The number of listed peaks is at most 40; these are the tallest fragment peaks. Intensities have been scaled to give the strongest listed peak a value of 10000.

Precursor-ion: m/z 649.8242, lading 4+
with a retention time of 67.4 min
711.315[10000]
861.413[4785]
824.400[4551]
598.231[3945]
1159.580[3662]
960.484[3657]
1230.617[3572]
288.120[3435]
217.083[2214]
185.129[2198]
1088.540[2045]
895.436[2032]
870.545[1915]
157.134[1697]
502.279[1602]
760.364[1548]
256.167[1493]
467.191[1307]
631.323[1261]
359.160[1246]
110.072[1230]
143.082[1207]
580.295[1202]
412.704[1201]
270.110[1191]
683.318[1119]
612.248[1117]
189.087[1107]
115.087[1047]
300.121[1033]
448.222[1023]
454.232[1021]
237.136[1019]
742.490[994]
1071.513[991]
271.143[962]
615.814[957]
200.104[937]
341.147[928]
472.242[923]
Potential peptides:
1. VHDDMLLAASEALAAQVTEEHFAK 99%
Calculated mass: 2595.2639 Da; Error: +1.5 ppm; Cleavages seen: 14 of 23; Measured neutral mass: 2595.268 Da; Order not fixed by the main ion series: V1-H2, A9-L13, H21-K24
Fragment matches: 110.072 -> immonium H | 115.087 -> internal AA-28 | 143.082 -> internal AA | 157.134 -> internal LA-28 | 185.129 -> internal LA | 189.087 -> internal SE-28 | 200.104 -> internal AQ | 217.083 -> internal SE | 237.136 -> b_2 | 256.167 -> internal LAA | 270.110 -> internal ASE-18 | 271.143 -> internal AAQ | 288.120 -> internal ASE | 359.160 -> internal AASE | 412.704 -> b_7(2+) | 448.222 -> b_8(2+) | 467.191 -> b_4 | 502.279 -> y_4 | 580.295 -> y_10(2+) | 598.231 -> b_5 | 615.814 -> y_11(2+) | 631.323 -> y_5 | 683.318 -> a_6 | 711.315 -> b_6 | 760.364 -> y_6 | 824.400 -> b_7 | 861.413 -> y_7 | 895.436 -> b_8 | 960.484 -> y_8 | 1071.513 -> y_9-17 | 1088.540 -> y_9 | 1159.580 -> y_10 | 1230.617 -> y_11

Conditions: Peptides were generated by digestion with trypsin. Precursor fragmentation: HCD.